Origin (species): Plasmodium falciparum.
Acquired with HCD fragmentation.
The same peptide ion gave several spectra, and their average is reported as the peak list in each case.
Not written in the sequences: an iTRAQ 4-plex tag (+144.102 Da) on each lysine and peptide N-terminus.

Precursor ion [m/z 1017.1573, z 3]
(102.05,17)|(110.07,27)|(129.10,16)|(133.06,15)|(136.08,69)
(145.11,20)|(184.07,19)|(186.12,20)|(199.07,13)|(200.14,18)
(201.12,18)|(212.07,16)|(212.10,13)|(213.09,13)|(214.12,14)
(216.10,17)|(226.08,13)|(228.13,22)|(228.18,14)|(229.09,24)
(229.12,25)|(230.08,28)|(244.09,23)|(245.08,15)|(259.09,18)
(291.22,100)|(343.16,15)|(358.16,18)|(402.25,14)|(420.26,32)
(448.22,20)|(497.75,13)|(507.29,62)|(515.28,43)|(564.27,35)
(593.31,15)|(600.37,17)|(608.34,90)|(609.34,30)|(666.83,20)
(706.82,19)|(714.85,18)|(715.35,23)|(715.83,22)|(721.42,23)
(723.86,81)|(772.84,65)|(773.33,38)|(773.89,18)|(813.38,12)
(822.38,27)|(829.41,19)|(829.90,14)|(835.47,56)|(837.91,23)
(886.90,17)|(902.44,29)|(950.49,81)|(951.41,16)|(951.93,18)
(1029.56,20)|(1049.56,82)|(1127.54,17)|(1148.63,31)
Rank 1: KNS[+79.9663]NTVDSSENVEEVVDNLTSEK
Confidence: low
Lower-ranked matches: KNSNT[+79.9663]VDSSENVEEVVDNLTSEK (low)
The site of the modification is ambiguous.
Peak identities for the leading candidate:
y1: 291.22
y4: 608.34
y8: 1049.56
y7: 950.49
b11-H3PO4 2+: 723.86
b11 2+: 772.84
y3: 507.29
y6: 835.47
b7-H3PO4 2+: 515.28
b11 2+ iso1: 773.33
b7 2+: 564.27
y2: 420.26
y9: 1148.63
y4 iso1: 609.34
b14-H3PO4 2+: 902.44
int(DN): 230.08
b12 2+: 822.38
int(VE): 229.12
int(EN): 244.09
b13-H3PO4 2+: 837.91
y5: 721.42
b10 2+: 715.83
int(NL): 228.13
b10-H3PO4 2+: 666.83
whole tag: 145.11
b5-H2O 2+: 448.22
b7-H3PO4: 1029.56
int(NV-CO): 186.12
b10-H2O 2+: 706.82
int(EE): 259.09
int(VEE): 358.16
int(NL-CO): 200.14
int(TV): 201.12
b13 2+: 886.90
E immonium: 102.05
b7: 1127.54
int(NT): 216.10
b3-H3PO4: 600.37
int(ENV): 343.16
y2-H2O: 402.25
int(NV): 214.12
b6-H2O 2+: 497.75
int(EN-H2O): 226.08
b12-H2O 2+: 813.38